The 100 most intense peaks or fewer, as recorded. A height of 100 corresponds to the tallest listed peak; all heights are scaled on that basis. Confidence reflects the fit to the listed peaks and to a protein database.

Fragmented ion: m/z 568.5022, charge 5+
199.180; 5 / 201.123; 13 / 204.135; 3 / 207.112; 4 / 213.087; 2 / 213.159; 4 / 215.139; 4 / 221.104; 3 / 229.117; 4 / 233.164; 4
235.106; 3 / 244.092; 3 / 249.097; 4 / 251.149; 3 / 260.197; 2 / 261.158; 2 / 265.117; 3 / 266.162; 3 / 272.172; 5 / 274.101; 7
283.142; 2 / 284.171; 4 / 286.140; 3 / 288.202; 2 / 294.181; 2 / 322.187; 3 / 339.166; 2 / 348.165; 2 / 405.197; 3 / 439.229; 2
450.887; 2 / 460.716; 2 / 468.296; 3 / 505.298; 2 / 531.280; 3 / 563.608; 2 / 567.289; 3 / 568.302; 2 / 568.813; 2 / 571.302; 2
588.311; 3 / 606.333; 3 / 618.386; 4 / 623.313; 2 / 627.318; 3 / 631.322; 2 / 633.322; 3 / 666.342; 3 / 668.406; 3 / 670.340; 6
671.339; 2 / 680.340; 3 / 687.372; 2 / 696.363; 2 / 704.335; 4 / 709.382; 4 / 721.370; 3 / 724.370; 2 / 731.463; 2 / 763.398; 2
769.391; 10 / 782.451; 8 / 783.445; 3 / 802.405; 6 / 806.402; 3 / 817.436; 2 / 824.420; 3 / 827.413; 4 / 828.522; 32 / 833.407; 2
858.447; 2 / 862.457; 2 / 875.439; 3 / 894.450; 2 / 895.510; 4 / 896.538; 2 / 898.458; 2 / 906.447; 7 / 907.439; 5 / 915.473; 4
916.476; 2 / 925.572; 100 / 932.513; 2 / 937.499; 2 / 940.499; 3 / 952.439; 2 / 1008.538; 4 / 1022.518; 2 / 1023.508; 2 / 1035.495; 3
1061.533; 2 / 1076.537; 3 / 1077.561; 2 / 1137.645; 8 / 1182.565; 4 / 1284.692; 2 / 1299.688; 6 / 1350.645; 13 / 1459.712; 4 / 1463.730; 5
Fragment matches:
ion	m/z
y7+	782.451
y12+	1299.688
y2+	284.171
y4+	468.296
y2-H2O+	266.162
y6+	668.406
b17-NH3++	898.458
b6+	724.370
y10++	571.302
b9-NH3+	1077.561
a6+	696.363
Putative IDs: {"TKEEVHKELFAAGVTGDMLNSLALHK": "highly likely"}
Intensity explained: 8%; Bonds covered: 7 of 25; Protein match: Glucose-6-phosphate isomerase (G4VPH5); Order taken from the database: T1-H6, K7-V14, T15-G16, D17-L19, S21-L22, A23-L24, H25-K26

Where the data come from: The specimen is from Schistosoma mansoni. Recorded for this sample: material: male head; time: adult, 45 days after mouse infection; sex: male. Proteolysis: trypsin.